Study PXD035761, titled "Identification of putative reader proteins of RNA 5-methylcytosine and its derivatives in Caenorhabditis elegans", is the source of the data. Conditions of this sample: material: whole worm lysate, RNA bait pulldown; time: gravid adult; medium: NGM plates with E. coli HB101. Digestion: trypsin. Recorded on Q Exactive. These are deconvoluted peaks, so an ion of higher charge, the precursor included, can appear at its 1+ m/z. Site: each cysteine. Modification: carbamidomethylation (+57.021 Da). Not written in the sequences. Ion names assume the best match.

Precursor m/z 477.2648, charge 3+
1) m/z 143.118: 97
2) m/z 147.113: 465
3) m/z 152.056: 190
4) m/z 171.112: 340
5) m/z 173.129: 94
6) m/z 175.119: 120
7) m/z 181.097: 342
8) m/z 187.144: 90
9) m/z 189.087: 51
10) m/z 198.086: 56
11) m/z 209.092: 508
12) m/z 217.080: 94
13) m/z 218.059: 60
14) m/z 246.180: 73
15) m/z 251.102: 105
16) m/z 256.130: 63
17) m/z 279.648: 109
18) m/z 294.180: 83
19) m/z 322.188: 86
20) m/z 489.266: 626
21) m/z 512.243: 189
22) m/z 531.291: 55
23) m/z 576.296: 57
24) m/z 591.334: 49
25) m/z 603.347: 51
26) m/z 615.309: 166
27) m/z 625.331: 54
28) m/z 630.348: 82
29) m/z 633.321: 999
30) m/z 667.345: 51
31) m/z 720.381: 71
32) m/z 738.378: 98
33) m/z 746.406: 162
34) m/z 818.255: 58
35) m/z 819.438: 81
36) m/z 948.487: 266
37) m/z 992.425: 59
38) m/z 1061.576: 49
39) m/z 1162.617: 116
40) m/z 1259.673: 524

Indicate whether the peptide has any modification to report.
No, none to report.

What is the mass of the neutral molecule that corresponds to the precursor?
Take the m/z, subtract 1.00728, multiply what remains by 3, and you get 1428.773 Da.

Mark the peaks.
143.12 → a2
147.11 → y1
171.11 → b2
246.18 → y2
256.13 → internal-GPT
531.29 → y9 2+
591.33 → y5
720.38 → y6
819.44 → y7
948.49 → y8
1061.58 → y9
1162.62 → y10
1259.67 → y11

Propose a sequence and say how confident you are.
LGPTIEVEHAHVK
Conf.: almost certain, 99%
Competing matches: nothing close

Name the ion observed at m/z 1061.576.
The ion y9 accounts for m/z 1061.576: the last 9 residues (IEVEHAHVK), charge 1+.

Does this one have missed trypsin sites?
No missed sites.

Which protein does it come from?
GTP-binding protein (raga-1, Q22743), residues 36 to 48.